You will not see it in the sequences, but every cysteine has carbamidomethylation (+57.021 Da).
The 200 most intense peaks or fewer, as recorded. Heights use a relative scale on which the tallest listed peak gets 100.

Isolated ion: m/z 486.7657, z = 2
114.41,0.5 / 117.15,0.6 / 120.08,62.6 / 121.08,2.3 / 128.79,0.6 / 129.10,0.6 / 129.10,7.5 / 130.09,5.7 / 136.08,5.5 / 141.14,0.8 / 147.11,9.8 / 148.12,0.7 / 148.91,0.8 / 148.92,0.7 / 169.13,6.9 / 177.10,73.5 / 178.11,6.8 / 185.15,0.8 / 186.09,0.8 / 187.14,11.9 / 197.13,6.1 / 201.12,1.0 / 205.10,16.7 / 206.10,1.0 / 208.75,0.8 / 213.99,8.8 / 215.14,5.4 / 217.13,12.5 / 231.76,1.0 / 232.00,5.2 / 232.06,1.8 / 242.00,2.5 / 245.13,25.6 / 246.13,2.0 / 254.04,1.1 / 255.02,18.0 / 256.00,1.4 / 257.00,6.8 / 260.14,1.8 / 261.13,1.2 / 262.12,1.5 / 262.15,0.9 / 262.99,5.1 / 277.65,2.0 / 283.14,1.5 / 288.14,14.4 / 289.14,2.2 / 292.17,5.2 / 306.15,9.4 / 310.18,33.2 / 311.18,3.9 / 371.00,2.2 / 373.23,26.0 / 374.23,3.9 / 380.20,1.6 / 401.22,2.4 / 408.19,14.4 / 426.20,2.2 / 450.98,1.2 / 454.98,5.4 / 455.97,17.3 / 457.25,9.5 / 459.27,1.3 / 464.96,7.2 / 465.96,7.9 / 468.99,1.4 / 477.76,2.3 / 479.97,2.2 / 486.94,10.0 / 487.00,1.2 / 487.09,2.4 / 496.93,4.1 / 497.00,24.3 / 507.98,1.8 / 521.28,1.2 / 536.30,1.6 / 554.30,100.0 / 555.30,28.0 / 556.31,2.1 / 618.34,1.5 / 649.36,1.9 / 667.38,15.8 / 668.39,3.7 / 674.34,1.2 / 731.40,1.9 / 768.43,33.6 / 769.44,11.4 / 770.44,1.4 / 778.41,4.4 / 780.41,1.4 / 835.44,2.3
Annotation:
m/z 147.11: y1+
m/z 310.18: y2+
m/z 457.25: y3+
m/z 554.30: y4+
m/z 277.65: y4++
m/z 667.38: y5+
m/z 768.43: y6+
m/z 205.10: b2+
m/z 306.15: b3+
m/z 129.10: y1-H2O+
m/z 130.09: y1-NH3+
m/z 292.17: y2-H2O+
m/z 288.14: b3-H2O+
m/z 401.22: b4-H2O+
m/z 177.10: a2+
m/z 477.76: precursor-H2O++
m/z 187.14: int TL-CO
m/z 197.13: int TL-H2O
m/z 215.14: int TL
m/z 217.13: int PF-CO
m/z 245.13: int PF
m/z 408.19: int PFY
m/z 459.27: int FTLP
m/z 521.28: int LPFY
m/z 120.08: imm F
m/z 136.08: imm Y
m/z 121.08: imm F 13C
m/z 148.12: y1+ 13C
m/z 178.11: a2+ 13C
m/z 206.10: b2+ 13C
m/z 246.13: int PF 13C
m/z 289.14: b3-H2O+ 13C
m/z 311.18: y2+ 13C
m/z 555.30: y4+ 13C
m/z 556.31: y4+ 13C2
m/z 668.39: y5+ 13C
m/z 769.44: y6+ 13C
m/z 770.44: y6+ 13C2
Peptide candidates:
#1 GFTLPFYK (confidence 99%)
PTMs: none
Chemical formula: C50H69N9O11
Precursor error: +5.3 ppm
Residues the ladder does not order: G1-F2

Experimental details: Source organism: Homo sapiens. Fragmented by HCD.